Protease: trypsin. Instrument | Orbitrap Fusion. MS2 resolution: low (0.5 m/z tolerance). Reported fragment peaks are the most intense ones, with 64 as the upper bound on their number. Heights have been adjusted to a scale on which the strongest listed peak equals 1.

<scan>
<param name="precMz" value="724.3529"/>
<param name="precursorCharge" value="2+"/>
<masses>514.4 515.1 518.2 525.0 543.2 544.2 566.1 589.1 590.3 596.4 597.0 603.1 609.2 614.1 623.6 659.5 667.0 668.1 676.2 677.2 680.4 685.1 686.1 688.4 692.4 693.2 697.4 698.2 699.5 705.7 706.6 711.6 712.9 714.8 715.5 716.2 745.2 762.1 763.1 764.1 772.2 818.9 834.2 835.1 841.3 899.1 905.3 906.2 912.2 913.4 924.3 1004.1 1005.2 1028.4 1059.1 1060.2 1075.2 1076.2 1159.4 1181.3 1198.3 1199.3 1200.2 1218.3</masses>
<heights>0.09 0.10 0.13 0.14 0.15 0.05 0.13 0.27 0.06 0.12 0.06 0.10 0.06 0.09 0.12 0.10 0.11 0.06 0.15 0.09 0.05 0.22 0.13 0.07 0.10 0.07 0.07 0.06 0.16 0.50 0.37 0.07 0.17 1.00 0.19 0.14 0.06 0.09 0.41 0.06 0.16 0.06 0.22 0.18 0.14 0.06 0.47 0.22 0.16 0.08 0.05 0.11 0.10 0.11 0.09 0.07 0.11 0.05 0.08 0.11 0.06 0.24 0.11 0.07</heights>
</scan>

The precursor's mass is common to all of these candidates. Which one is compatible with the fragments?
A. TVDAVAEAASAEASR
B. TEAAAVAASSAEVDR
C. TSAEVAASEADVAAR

Answer: B
The matched b and y ions number 2 for A, 14 for B and 1 for C.

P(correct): 99%
Explained peaks:
518.2 → y4
589.1 → y5
676.2 → y6
763.1 → y7
834.2 → y8
905.3 → y9
1075.2 → y11
609.2 → y13^2
543.2 → b6
614.1 → b7
685.1 → b8
772.2 → b9
745.2 → y7-18
525.0 → b6-18
841.3 → b10-18
912.2 → b11-18
515.1 → a6
544.2 → b6+i
590.3 → y5+i
764.1 → y7+i
906.2 → y9+i
913.4 → b11-18+i
1076.2 → y11+i